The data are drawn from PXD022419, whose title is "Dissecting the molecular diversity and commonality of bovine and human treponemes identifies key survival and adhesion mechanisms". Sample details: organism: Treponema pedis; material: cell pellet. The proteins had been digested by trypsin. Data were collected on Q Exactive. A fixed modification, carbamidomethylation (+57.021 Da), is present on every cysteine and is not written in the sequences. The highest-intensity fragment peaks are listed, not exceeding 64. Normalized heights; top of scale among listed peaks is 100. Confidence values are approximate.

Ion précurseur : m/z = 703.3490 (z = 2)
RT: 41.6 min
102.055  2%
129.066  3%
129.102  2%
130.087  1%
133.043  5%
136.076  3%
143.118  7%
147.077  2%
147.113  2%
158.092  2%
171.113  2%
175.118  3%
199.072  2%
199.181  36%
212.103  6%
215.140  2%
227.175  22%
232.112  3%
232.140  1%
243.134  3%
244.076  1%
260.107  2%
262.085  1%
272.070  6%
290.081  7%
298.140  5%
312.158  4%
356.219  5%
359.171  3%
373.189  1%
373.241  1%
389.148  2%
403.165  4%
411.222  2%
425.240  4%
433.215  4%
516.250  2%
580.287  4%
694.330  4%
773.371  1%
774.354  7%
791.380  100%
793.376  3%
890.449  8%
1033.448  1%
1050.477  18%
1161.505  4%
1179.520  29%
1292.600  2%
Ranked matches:
1. IIECVPNFSNGR - 99%
Mods: only the fixed ones; Elemental formula: C60H96N18O19S; Calculated mass: 1404.6820 Da; Mass error: +1.0 ppm; Bond coverage: 10 of 11; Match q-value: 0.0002; Protein match: glutamate formimidoyltransferase (TPE_0827, S5ZYW3); Location: 4-15
Assigned peaks:
ion	m/z
Imm-E	102.055
Imm-C(cam)	133.043
y1-NH3	158.092
y1	175.118
a2	199.181
int(PN)	212.103
int(IE-CO)	215.140
b2	227.175
int(CV-CO)	232.112
y2	232.140
int(IE)	243.134
int(CV)	260.107
int(EC-CO)	262.085
int(EC-H2O)	272.070
int(EC)	290.081
b3	356.219
int(PNF)	359.171
int(ECV)	389.148
int(IEC)	403.165
y4	433.215
b4	516.250
y5	580.287
y6	694.330
y7-H2O	773.371
y7-NH3	774.354
y7	791.380
y8	890.449
y9-NH3	1033.448
y9	1050.477
y10-H2O	1161.505
y10	1179.520
y11	1292.600